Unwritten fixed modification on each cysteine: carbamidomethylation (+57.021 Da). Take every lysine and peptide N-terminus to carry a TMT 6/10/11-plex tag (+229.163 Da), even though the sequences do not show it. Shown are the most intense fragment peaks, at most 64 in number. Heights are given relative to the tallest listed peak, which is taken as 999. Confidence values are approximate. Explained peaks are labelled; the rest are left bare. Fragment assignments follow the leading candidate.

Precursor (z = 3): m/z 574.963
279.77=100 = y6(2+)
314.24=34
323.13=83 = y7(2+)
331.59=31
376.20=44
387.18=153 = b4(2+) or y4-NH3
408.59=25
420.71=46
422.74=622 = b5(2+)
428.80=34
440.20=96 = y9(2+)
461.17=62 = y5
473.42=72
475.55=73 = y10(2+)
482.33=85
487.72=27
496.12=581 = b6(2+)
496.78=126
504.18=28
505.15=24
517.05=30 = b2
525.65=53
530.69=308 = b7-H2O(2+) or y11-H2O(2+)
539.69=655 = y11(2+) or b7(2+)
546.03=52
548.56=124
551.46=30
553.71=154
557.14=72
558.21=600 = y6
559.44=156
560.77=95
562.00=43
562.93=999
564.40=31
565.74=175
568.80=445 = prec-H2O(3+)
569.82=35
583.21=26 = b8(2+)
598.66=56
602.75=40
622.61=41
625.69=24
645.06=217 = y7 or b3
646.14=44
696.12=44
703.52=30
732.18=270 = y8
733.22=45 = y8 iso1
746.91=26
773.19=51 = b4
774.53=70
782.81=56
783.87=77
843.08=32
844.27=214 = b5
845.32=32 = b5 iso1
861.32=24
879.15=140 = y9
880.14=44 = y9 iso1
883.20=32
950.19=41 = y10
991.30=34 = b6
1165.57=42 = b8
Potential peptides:
  WTQQAFSSPGSAAR, 99%
Modified residues: only the fixed ones; Formula: C73[13C]4H116N21[15N]O23; Matched intensity: 61%; Bonds covered: 7 of 13; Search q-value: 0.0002; Precursor neutral mass: 1721.867 Da; Stretches of unproven order: W1-T2, G10-R14

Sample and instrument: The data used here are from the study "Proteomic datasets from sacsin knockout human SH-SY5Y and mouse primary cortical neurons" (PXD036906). The sample was prepared from Mus musculus. Digestion of the proteins employed trypsin. Fragment ions were generated by CID. MS2 resolution: low (0.5 m/z tolerance).